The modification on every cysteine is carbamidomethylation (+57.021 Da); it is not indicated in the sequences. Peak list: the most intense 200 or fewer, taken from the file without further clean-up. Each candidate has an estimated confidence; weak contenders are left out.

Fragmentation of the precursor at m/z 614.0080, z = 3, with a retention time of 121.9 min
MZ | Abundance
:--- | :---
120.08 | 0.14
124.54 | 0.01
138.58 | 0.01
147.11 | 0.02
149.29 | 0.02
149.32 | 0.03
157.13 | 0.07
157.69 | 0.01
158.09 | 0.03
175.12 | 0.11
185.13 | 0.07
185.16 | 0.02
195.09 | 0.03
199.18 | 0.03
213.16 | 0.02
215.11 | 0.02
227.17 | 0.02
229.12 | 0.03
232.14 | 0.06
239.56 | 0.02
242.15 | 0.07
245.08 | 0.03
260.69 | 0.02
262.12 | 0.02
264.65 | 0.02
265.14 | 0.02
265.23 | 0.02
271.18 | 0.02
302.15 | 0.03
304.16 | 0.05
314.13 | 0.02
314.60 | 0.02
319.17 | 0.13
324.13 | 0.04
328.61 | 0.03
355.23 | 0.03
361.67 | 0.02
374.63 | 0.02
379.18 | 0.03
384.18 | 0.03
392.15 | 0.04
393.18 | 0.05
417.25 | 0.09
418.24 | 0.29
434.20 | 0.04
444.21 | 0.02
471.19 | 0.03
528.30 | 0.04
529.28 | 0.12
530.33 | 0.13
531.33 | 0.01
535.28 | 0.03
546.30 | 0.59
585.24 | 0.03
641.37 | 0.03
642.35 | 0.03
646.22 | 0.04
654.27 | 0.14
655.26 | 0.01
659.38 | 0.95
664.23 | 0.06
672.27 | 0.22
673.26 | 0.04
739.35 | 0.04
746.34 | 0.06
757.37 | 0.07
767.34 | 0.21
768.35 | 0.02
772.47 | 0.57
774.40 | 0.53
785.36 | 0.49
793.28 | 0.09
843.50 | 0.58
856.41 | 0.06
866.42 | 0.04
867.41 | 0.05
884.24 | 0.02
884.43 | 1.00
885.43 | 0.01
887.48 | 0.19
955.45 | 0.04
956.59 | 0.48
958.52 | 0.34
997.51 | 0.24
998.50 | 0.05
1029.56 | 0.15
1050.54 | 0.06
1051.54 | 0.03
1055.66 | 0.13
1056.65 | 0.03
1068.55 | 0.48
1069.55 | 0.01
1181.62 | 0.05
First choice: GHEFNSLVLAILQVSGR (firm)
Elemental formula: C82H134N24O24
Error: +1.0 ppm
Share of listed intensity explained: 75%
Bonds covered: 14 of 16
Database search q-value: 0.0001
Neutral mass: 1839.002 Da
Peak labels:
120.08,immonium F
157.13,internal LA-CO
158.09,y(1)-NH3
175.12,y(1)
185.13,internal LA
185.16,internal LV-CO
195.09,b(2)
199.18,internal IL-CO
213.16,internal LV
215.11,y(2)-NH3
227.17,internal IL
232.14,y(2)
242.15,internal LQ
262.12,internal FN
264.65,y(5)-H2O 2+
265.14,y(5)-NH3 2+
302.15,y(3)-NH3
319.17,y(3)
324.13,b(3)
355.23,internal ILQ
384.18,b(7)-H2O 2+
393.18,b(7) 2+
418.24,y(4)
434.20,b(8)-NH3 2+
529.28,y(5)-NH3
546.30,y(5)
585.24,b(5)
641.37,y(6)-H2O
642.35,y(6)-NH3
654.27,b(6)-H2O
659.38,y(6)
672.27,b(6)
767.34,b(7)-H2O
768.35,b(7)-H2O isotope
772.47,y(7)
785.36,b(7)
843.50,y(8)
867.41,b(8)-NH3
884.43,b(8)
885.43,b(8) isotope
956.59,y(9)
997.51,b(9)
1050.54,b(10)-H2O
1051.54,b(10)-H2O isotope
1055.66,y(10)
1056.65,y(10) isotope
1068.55,b(10)
1069.55,b(10) isotope
1181.62,b(11)

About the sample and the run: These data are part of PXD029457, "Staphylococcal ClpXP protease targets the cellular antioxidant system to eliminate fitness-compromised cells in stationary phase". Sample origin: Staphylococcus aureus. The protein sample was treated with trypsin for digestion. Spectrometer: Orbitrap Fusion Lumos.